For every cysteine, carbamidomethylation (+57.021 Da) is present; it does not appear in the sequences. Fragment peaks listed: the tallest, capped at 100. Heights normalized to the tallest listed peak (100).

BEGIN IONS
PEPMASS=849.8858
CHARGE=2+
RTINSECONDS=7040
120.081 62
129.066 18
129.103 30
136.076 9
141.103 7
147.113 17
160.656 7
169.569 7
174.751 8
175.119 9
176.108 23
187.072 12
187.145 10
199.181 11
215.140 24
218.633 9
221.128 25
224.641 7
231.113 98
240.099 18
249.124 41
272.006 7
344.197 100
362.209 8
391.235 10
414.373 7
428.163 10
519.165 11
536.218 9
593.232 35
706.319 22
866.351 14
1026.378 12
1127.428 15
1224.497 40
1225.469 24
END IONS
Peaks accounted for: 147.113 is y1 | 536.218 is y4 | 593.232 is y5 | 706.319 is y6 | 866.351 is y7 | 1026.378 is y8 | 1127.428 is y9 | 1224.497 is y10 | 249.124 is b2 | 362.209 is b3 | 129.103 is y1-H2O | 231.113 is b2-H2O | 344.197 is b3-H2O | 221.128 is a2 | 187.145 is int TL-CO | 215.140 is int TL | 120.081 is imm(F)
Candidates, best first:
1. FTLLPTCCLGNCDK (confidence 99%)
Chemical formula: C71H115N19O23S3 | Calculated mass: 1697.7575 Da | Matched intensity: 72% | Bonds covered: 10 of 13 | From protein: NADH-quinone oxidoreductase subunit E (nuoE, B4EZC7) | Residues: 141-154 | Organism: Proteus mirabilis

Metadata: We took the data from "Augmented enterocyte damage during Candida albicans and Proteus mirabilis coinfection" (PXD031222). Species listed for the study: Candida albicans and Proteus mirabilis HI4320. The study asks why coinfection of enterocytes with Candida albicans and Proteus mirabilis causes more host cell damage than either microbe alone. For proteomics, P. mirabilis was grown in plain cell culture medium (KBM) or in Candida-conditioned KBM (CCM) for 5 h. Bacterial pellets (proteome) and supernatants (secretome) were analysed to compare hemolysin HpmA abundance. Conditions of this sample: strain: HI4320; medium: KBM cell culture medium; treatment: none (unconditioned medium); time: 5 h. The sample was digested using trypsin. The measurements were made on Q Exactive HF.